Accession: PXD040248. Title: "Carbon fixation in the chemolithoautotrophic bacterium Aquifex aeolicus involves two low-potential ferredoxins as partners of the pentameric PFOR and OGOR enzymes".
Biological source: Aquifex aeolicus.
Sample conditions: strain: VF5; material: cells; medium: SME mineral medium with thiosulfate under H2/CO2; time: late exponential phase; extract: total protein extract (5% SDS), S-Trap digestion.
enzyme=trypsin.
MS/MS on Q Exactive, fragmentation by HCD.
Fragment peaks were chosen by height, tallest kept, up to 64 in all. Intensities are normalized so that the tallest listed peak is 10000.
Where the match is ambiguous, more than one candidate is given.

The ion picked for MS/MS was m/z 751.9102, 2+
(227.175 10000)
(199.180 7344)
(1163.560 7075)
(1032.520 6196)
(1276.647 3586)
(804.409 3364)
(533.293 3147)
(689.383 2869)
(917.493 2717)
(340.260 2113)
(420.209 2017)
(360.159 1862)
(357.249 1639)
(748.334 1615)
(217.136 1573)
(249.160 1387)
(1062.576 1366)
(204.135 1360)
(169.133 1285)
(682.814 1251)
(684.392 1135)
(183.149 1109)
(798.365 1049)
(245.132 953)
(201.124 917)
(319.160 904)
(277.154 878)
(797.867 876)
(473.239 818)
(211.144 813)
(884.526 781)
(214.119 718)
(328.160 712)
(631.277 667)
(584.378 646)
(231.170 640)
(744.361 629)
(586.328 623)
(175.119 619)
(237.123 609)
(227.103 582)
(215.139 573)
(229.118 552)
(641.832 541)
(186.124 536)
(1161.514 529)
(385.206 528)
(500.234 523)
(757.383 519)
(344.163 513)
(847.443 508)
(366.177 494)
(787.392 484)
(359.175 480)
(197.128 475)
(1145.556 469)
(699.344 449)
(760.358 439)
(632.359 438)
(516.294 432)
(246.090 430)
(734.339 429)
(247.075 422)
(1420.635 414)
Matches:
1. LLIMDIDGVLTDGK - near certain, 99%
PTMs: none | Chemical formula: C66H115N15O22S | Calculated mass: 1501.8062 Da | Precursor mass error: -0.2 ppm | Bonds covered: 11 of 13 | Species: Aquifex aeolicus | Observed mass: 1501.806 Da
Ion assignments:
- y2, 204.14
- y3, 319.16
- y4, 420.21
- y5, 533.29
- y6, 632.36
- y7, 689.38
- y8, 804.41
- y9, 917.49
- y10, 1032.52
- y11, 1163.56
- y12, 1276.65
- b2, 227.18
- b3, 340.26
- b5, 586.33
- y2-18, 186.12
- y11-18, 1145.56
- a2, 199.18
- internal-LT-18, 197.13
- internal-LT, 215.14
- internal-IM-28, 217.14
- internal-IM, 245.13
- internal-MD, 247.08
- internal-IMD, 360.16
- internal-IDGV, 385.21
Probably mixed in: DIHAYVIGGHGDEMVPLISISNVGGIPLK, 4+, precursor 751.15. Ions: b2 229.12, y3 357.25, b3 366.18, y6 584.38, b6 699.34